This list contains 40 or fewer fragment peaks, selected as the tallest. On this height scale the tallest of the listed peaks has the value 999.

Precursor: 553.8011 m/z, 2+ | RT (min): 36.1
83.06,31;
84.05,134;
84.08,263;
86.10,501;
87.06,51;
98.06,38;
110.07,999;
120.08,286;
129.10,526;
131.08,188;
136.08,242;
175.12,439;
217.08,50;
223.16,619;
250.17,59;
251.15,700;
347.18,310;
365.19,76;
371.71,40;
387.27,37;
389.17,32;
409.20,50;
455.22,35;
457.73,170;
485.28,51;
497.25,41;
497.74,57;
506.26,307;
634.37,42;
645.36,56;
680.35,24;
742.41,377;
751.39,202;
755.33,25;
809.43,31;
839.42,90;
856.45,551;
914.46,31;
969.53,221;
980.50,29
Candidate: HLNPEEVIR
Est. probability: 99%
Formula: C48H79N15O15
Precursor error: -0.3 ppm
Protein's organism: Mus musculus
Neutral mass: 1105.588 Da
Order taken from the database: V7-I8
Identified fragments:
175.12	y1 +R
387.27	y3 +VI
645.36	y5 +EE
742.41	y6 +P
371.71	y6^2+
856.45	y7 +N
969.53	y8 +L
251.15	b2 +HL
365.19	b3 +N
839.42	y7-NH3
347.18	b3-H2O
223.16	a2
455.22	internal-PEEV
84.05	Imm-E-H2O
86.10	Imm-L/I
87.06	Imm-N
110.07	Imm-H

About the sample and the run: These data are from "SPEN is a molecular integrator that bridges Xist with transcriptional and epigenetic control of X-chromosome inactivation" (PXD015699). Species of origin: Mus musculus. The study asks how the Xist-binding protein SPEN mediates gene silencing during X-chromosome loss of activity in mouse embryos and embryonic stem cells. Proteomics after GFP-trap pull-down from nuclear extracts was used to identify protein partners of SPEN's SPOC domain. Conditions of this sample: material: nuclear extract; extract: GFP-trap immunoprecipitate. The digestion used trypsin. Spectra were acquired by HCD fragmentation; the instrument was Q Exactive HF-X.